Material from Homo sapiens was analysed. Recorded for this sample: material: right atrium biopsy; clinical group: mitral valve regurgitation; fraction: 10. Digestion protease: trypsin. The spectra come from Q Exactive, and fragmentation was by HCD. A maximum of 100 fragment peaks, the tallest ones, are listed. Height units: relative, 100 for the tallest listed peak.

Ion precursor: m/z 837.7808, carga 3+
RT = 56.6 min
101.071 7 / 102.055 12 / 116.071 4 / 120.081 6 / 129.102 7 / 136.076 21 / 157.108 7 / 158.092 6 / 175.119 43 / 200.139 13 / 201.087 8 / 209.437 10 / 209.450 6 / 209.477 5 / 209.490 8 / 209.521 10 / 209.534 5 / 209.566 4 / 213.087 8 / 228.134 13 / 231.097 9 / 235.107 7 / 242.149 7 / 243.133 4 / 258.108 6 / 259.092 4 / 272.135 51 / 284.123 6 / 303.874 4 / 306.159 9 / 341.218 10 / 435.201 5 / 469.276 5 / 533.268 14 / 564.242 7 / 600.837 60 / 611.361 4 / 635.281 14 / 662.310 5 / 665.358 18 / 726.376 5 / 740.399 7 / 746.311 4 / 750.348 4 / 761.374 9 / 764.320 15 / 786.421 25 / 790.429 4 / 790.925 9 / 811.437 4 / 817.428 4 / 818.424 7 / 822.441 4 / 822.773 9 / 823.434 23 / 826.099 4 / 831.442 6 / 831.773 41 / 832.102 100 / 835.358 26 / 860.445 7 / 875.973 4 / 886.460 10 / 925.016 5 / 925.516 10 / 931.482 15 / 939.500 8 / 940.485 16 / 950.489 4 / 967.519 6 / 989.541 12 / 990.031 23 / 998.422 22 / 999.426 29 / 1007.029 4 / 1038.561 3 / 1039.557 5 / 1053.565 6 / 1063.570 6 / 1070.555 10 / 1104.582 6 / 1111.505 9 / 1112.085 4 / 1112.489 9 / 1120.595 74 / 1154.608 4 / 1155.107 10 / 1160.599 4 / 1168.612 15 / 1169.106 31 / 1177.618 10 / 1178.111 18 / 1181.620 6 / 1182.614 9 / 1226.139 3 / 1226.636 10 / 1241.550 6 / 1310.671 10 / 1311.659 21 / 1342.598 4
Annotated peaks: Q immonium (101.071); E immonium (102.055); y(1)-H2O+ (157.108); y(1)-NH3+ (158.092); y(1)+ (175.119); int. NL-CO (200.139); int. AE (201.087); int. TE-H2O (213.087); int. NL (228.134); int. TE (231.097); int. LQ (242.149); int. EL (243.133); int. EQ (258.108); int. EE (259.092); b(2)+ (272.135); int. NLL (341.218); int. NLLQ (469.276); y(4)+ (533.268); y(10)++ (600.837); y(5)+ (662.310); y(11)++ (665.358); b(6)+ (740.399); y(6)+ (761.374); y(13)++ (786.421); b(13)++ (790.925); b(7)+ (811.437); b(14)-H2O++ (817.428); precursor-H2O+++ (831.773); precursor-NH3+++ (832.102); y(7)+ (860.445); b(15)++ (875.973); y(15)++ (886.460); b(16)++ (925.516); y(8)+ (931.482); b(8)+ (940.485); y(16)++ (950.489); b(17)++ (990.031); y(17)++ (1007.029); b(9)+ (1053.565); y(18)++ (1063.570); y(9)-NH3+ (1070.555); b(19)++ (1104.582); y(19)-NH3++ (1112.085); y(19)++ (1120.595); a(10)+ (1154.608); b(20)-NH3++ (1160.599); b(20)++ (1169.106); y(20)++ (1178.111); b(10)+ (1182.614); b(11)+ (1311.659)
Proposed peptide: RN[+0.9840]NLLQAELEELRAVVEQTER
Confidence: 95%
Formula: C105H179N33O38
Calculated mass: 2510.3089 Da
Precursor mass error: +4.7 ppm
Share of listed intensity explained: 65%
Bonds covered: 18 of 20
Measured neutral mass: 2510.321 Da